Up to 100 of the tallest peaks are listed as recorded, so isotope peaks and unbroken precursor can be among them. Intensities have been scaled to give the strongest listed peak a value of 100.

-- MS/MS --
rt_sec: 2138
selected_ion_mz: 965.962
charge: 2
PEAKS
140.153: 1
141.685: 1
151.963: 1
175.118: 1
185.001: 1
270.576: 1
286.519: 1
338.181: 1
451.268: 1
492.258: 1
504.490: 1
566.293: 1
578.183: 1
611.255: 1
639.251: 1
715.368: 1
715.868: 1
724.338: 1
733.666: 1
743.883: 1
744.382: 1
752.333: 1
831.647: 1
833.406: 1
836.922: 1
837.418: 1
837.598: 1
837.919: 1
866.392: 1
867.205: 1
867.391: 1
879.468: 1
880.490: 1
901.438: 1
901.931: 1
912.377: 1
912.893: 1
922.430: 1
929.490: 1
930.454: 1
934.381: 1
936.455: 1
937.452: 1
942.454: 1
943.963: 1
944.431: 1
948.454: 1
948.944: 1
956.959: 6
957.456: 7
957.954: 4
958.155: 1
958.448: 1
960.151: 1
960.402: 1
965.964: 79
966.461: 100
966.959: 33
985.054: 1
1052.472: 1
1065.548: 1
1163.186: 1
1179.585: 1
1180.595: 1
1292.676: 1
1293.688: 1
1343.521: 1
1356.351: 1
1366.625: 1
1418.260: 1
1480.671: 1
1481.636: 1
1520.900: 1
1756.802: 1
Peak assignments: p++ isotope 966.461, p++ 965.964, p++ 2nd isotope 966.959, p-H2O++ isotope 957.456, p-H2O++ 956.959, p-H2O++ 2nd isotope 957.954, y13++ 836.922, y13++ isotope 837.418, y9 1179.585, y11++ 715.368, y3 451.268, b6 752.333, y12++ isotope 744.382, y12++ 743.883, p-H2O++ 3rd isotope 958.448, b5 639.251, y7 879.468, y10 1292.676, y14++ 901.438, b12 1480.671, y8 1065.548, y13++ 2nd isotope 837.919, y9 isotope 1180.595, b7 866.392, y14++ isotope 901.931, b8 1052.472, y1 175.118, y11++ isotope 715.868, y10 isotope 1293.688, a5 611.255, y4 566.293, y2 338.181, b7 isotope 867.391, a6 724.338, b14 1756.802
Leading candidate: EEWGHLNWGQKDLYR
Certainty: very strong, 99%
Mods: none | Molecular formula: C88H123N25O25 | Bonds covered: 12 of 14 | Observed mass: 1929.909 Da

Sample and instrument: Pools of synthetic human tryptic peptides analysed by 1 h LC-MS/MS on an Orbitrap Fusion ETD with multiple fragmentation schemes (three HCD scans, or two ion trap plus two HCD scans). Sample conditions: run type: standard. Tandem mass spectra were obtained by HCD. Origin: chemical peptide synthesis.